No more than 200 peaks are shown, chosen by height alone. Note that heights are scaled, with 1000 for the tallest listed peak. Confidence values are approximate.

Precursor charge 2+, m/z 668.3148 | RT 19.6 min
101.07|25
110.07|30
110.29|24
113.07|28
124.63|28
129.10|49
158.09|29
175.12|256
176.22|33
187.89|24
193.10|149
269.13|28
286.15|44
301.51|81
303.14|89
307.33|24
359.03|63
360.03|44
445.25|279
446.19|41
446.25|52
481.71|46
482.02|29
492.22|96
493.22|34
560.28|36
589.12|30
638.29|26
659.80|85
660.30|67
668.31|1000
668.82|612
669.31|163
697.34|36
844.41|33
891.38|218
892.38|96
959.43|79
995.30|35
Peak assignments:
y1 +R 175.12
y4 +AAQ 445.25
y5 +D 560.28
y6 +H 697.34
y7 +F 844.41
y8 +D 959.43
b3 +(+57.02)-YRD 492.22
b6 +FHD 891.38
b6 2+ 446.19
b7 2+ +A 481.71
y1-NH3 158.09
y2-NH3 286.15
a1 193.10
prec-NH3 2+ 659.80
prec 2+ 668.31
Q immonium 101.07
H immonium 110.07
y4 13C 446.25
b3 13C 493.22
prec-NH3 2+ 13C 660.30
prec 2+ 13C 668.82
prec 2+ 13C2 669.31
b6 13C 892.38
Call: (+57.02)-YRDFHDAAQR
Posterior probability: 70%
Not ruled out: another sequence or form (30%)
Observed mass: 1334.615 Da

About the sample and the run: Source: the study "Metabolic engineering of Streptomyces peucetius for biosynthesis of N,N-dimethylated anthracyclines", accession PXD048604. Species: Streptomyces peucetius subsp. caesius. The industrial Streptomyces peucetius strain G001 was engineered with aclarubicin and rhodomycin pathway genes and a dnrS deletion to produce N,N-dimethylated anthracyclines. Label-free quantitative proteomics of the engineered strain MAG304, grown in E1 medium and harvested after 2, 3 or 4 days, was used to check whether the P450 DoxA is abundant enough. The protease here was trypsin. Fragment spectra were generated by HCD and measured on Q Exactive HF.